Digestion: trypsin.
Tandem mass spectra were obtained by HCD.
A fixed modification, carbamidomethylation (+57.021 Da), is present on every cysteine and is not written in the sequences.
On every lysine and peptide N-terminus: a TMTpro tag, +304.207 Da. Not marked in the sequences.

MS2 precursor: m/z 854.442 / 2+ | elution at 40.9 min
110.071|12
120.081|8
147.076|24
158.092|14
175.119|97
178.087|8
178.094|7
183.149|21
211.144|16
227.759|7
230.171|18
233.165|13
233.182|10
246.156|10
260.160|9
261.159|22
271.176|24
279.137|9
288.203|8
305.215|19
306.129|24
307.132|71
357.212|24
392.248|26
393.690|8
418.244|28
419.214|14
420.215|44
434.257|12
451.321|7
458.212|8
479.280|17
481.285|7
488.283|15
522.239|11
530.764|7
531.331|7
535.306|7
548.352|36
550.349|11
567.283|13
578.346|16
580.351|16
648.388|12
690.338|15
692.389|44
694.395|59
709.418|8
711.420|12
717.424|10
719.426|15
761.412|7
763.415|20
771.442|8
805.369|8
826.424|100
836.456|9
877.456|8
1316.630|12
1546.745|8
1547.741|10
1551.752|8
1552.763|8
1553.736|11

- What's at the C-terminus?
  Arginine, written R.

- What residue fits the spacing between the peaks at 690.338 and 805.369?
  The spacing of 115.031 matches aspartate (D), whose residue mass is 115.027.

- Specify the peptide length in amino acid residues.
  It contains 13 residues.

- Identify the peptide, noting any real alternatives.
  SPVSLDDSDIEAR (99%)

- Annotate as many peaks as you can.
    175.119 y1
  392.248 b1
  305.215 intact tag
  488.283 y4
  690.338 y6
  158.092 y1-NH3
  1316.630 y12
  246.156 y2
  805.369 y7

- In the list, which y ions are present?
  y1, y2, y4, y6, y7 and y12.

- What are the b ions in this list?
  b1.